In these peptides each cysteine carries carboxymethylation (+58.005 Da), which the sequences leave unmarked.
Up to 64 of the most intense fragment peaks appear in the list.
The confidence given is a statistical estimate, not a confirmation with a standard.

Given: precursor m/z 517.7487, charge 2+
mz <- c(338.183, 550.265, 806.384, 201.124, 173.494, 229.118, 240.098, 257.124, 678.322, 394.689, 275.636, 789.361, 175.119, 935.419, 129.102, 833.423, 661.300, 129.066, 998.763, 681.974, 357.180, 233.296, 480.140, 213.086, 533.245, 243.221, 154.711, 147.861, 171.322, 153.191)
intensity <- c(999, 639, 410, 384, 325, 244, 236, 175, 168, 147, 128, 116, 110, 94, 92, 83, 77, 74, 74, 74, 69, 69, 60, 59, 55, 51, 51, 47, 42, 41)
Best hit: VEQQPDYR
How sure: firm
Modifications: none; Error: -0.0 ppm; Share of listed intensity explained: 75%; Backbone bonds with an ion: 6 of 7; From protein: Afadin (AFDN, P55196); Position in protein: 578-585; Order not shown by the fragments: P5-D6
Annotated peaks:
338.183	y2
550.265	y4
806.384	y6
201.124	a2
229.118	b2
257.124	internal QQ
678.322	y5
394.689	y6-18^2
275.636	y4^2
789.361	y6-17
175.119	y1
935.419	y7
661.300	y5-17
357.180	b3
213.086	internal PD
533.245	y4-17

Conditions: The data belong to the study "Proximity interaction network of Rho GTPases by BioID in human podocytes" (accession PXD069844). Taxonomy: Homo sapiens. Conditions of this sample: material: immortalized podocytes, streptavidin pulldown. Protein cleavage by trypsin. The measurements were made on Orbitrap Fusion.